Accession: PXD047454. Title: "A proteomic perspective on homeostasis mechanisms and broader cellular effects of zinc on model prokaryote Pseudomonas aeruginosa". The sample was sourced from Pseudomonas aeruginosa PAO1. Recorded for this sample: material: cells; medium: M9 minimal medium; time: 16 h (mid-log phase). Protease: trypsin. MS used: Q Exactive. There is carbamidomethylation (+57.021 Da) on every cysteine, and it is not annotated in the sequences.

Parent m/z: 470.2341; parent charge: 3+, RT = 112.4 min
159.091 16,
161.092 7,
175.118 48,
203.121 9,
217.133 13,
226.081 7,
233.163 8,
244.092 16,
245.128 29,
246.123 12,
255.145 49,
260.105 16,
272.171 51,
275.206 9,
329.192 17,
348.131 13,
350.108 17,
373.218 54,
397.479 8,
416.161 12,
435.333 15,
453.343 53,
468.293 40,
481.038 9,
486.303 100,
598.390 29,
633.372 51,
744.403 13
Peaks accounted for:
175.118	y1
226.081	int(NE-H2O)
244.092	int(NE)
255.145	y2-NH3
260.105	b2
272.171	y2
373.218	y3
416.161	b4-H2O
468.293	y4-H2O
486.303	y4
633.372	y5
744.403	y6-H2O
Peptide: MQSSVNEFLTPR
Assignment confidence: 0.99
Close rivals: none
PTMs: none
Mass error: -0.8 ppm
From protein: DNA-directed RNA polymerase subunit alpha (rpoA, O52760)
Observed mass: 1407.680 Da
Residues the ladder does not order: M1-Q2, S3-E7